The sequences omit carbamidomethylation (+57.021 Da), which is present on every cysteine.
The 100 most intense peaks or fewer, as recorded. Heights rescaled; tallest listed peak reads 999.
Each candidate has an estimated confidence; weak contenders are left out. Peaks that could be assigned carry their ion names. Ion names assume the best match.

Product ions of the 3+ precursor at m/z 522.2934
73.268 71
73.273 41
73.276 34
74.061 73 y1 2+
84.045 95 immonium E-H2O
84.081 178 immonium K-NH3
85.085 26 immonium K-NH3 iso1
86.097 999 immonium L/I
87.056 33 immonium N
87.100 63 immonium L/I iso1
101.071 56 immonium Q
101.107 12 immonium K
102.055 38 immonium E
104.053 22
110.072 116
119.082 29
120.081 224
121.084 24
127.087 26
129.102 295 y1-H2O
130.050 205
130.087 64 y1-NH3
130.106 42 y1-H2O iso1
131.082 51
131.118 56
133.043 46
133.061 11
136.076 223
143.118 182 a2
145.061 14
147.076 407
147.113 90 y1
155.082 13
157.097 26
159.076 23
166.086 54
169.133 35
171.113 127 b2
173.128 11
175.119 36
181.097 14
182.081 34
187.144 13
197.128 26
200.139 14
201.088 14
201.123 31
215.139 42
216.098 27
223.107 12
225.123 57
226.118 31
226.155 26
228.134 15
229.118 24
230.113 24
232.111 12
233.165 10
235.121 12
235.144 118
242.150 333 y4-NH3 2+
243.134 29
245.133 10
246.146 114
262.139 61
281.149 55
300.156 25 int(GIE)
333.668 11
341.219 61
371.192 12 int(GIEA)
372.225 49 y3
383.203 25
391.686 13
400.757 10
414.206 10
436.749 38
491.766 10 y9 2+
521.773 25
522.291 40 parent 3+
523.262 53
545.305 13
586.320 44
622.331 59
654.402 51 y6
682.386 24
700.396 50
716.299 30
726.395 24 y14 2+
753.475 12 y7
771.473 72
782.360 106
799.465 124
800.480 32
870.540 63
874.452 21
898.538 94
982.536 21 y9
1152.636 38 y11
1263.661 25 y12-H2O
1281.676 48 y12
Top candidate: IGIEAVDNVGPKPQK
Posterior probability: 0.99
Formula: C69H117N19O22; Calculated mass: 1563.8621 Da; Error: -2.4 ppm; Share of listed intensity explained: 46%; Cleavages seen: 9 of 14; Observed mass: 1563.858 Da; Order not fixed by the main ion series: A5-V6, D7-N8, G10-K12, P13-Q14

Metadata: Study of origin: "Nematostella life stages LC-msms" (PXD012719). The sample was taken from Nematostella vectensis. The protease used was trypsin. Note that the instrument was Q Exactive. Note that fragments of known charge are reported as if singly charged.